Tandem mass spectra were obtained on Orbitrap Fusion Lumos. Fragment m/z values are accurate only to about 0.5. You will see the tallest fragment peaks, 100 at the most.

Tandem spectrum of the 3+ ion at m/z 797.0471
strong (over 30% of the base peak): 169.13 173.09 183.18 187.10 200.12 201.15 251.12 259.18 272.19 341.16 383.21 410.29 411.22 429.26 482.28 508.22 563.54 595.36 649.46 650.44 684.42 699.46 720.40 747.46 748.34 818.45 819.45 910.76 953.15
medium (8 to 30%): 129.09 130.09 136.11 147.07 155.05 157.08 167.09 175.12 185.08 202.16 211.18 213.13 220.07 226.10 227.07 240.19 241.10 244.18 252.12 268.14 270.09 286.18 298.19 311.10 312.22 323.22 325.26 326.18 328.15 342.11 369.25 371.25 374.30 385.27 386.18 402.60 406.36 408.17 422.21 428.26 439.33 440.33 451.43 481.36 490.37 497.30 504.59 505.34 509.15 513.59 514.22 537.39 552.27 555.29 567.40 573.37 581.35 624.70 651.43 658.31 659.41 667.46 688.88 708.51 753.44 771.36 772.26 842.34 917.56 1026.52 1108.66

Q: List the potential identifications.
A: AQGEASNLATTVAEEVAPAAPS[Phospho]PK - 99%

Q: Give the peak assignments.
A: 747.46 y7, 563.54 b12-H2O(2+), 649.46 y7-H3PO4, 508.22 y4, 720.40 y8-H3PO4, 200.12 b2, 818.45 y8, 411.22 y3, 748.34 y7 isotope, 481.36 y5-H3PO4, 244.18 y2, 386.18 b4, 771.36 b8, 240.19 b3-NH3, 917.56 y9, 147.07 y1, 1026.52 b11-H2O, 753.44 b8-H2O, 552.27 y6-H3PO4, 658.31 b7

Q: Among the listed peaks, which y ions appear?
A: y1, y2, y3, y4, y7, y8 and y9.

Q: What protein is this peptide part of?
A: Armadillo repeat-containing X-linked protein 2 (Armcx2, Q6A058), residues 83 to 106.